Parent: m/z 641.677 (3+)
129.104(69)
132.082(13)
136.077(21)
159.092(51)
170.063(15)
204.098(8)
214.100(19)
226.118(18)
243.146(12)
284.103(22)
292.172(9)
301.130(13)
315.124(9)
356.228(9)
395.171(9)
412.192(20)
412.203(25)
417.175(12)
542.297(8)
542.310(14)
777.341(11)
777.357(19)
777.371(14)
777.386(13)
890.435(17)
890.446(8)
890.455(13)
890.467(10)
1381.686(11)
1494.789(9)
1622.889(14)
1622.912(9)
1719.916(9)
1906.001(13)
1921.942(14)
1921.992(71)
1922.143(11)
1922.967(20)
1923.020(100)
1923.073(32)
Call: WNKILSYKIGKEMQNA (90%)
PTMs: none; Molecular formula: C87H139N23O24S; Calculated monoisotopic mass: 1922.0084 Da; Intensity explained: 44%; Backbone bonds with an ion: 6 of 15; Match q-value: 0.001; Precursor neutral mass: 1922.009 Da; Residues whose order the peaks leave open: W1-N2, L5-K8, G10-Q14, N15-A16
Marked peaks:
- prec, 1923.020
- Imm-W, 159.092
- b3-NH3, 412.203
- b2-NH3, 284.103
- Imm-Y, 136.077
- y7, 777.357
- y8, 890.435
- b4, 542.310
- y14, 1622.889
- b2, 301.130
- y12, 1381.686
- y13, 1494.789
- b14, 1719.916
- y3-NH3, 315.124
- internal NKI, 356.228
- y2, 204.098

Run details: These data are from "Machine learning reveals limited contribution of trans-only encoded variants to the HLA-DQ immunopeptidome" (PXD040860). Organism: Homo sapiens. The sample: run type: fraction series; strain: IHW09100; material: HLA-homozygous B lymphoblastoid cells; medium: RPMI with 15% fetal bovine serum and sodium pyruvate; extract: HLA-DQ-bound peptides (SPVL3 antibody affinity eluate); fraction: RP-HPLC fraction 22. The peptides were analyzed without enzymatic digestion. Instrument | TripleTOF 5600.